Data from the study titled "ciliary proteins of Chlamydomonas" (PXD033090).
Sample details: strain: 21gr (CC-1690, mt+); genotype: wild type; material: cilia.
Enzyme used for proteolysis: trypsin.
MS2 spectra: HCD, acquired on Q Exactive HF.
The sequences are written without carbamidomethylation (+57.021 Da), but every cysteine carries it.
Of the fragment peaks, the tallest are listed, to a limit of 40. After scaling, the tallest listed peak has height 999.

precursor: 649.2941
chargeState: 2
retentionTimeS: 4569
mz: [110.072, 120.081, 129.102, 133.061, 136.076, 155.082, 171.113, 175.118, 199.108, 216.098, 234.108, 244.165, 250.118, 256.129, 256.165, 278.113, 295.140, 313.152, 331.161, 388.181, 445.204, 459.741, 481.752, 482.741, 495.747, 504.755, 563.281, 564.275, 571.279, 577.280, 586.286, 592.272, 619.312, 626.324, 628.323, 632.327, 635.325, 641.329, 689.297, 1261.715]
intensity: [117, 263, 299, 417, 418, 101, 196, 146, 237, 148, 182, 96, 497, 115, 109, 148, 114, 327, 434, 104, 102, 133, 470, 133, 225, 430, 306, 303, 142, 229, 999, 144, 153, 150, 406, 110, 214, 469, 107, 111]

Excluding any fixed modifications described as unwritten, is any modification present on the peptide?
Nope.

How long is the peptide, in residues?
Residue count: 13.

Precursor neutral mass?
1296.574 Da, calculated as (m/z − 1.00728) × 2.

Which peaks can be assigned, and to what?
[(133.061, "y1 +N"), (234.108, "y2 +T"), (331.161, "y3 +P"), (388.181, "y4 +G"), (445.204, "y5 +G"), (592.272, "y6 +F"), (278.113, "b2 +NY"), (216.098, "y2-18"), (313.152, "y3-18"), (250.118, "a2"), (256.129, "int(GPT)"), (120.081, "immonium F"), (136.076, "immonium Y")]

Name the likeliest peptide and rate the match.
NYGGSNIFGGPTN (confidence 99%)